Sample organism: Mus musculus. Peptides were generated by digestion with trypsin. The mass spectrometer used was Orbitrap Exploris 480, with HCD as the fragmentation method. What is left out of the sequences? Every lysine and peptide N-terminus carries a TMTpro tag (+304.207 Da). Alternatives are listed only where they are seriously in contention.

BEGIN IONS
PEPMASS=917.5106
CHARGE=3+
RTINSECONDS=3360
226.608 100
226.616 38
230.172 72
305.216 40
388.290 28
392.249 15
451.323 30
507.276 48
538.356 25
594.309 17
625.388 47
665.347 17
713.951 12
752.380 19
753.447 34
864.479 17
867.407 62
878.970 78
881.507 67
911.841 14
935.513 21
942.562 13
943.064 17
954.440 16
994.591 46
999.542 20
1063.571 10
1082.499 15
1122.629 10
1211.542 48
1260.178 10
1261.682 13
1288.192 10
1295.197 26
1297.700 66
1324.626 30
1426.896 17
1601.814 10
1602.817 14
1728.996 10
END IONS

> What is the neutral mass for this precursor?
2749.510 Da, i.e. (m/z − 1.00728) × 3.

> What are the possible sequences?
SDSASDSQEIKIQQSSK (prob. 99%)

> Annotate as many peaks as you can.
451.323: y1; 538.356: y2; 625.388: y3; 753.447: y4; 881.507: y5; 994.591: y6; 1426.896: y7; 713.951: y7 2+; 942.562: y11 2+; 1122.629: y15 2+; 392.249: b1; 507.276: b2; 594.309: b3; 665.347: b4; 752.380: b5; 867.407: b6; 954.440: b7; 1082.499: b8; 1211.542: b9; 1324.626: b10; 878.970: b11 2+; 935.513: b12 2+; 999.542: b13 2+; 1063.571: b14 2+; 864.479: y5-NH3; 911.841: p-NH3 3+; 305.216: intact tag; 943.064: y11 2+ iso1

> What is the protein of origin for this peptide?
Glycylpeptide N-tetradecanoyltransferase 2 (Nmt2, O70311), residues 66 to 82.